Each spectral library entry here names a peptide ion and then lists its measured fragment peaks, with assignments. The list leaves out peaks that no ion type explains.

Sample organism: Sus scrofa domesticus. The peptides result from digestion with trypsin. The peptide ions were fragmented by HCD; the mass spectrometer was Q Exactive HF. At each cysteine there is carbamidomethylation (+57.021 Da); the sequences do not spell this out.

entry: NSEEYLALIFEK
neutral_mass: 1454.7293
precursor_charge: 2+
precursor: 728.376
masses: [102.056,120.081,129.103,130.087,136.076,147.113,174.088,184.073,185.057,185.129,189.087,199.071,202.083,217.081,241.082,258.145,259.093,276.156,298.214,313.115,314.097,328.114,331.126,346.126,348.193,423.225,442.157,443.144,460.170,536.310,649.396,719.373,720.431,833.516,996.577,1125.620]
heights: [0.608,0.946,0.312,0.208,0.534,0.487,0.706,0.185,0.230,0.192,0.209,0.113,0.943,0.270,0.159,0.311,0.250,0.287,0.357,0.355,0.291,0.115,0.411,0.163,0.282,1.000,0.120,0.125,0.165,0.553,0.342,0.138,0.610,0.430,0.330,0.213]
ann: ["immonium E","immonium F","y1-H2O","y1-NH3","immonium Y","y1","a2","b2-H2O","b2-NH3","internal-LA","internal-SE-CO","internal-SE-H2O","b2","internal-SE","internal-EE-H2O","y2-H2O","internal-EE","y2","internal-LAL","b3-H2O","b3-NH3","internal-SEE-H2O","b3","internal-SEE","internal-YLA","y3","b4-H2O","b4-NH3","b4","y4","y5","parent-H2O^2","y6","y7","y8","y9"]
Assignment confidence: 99%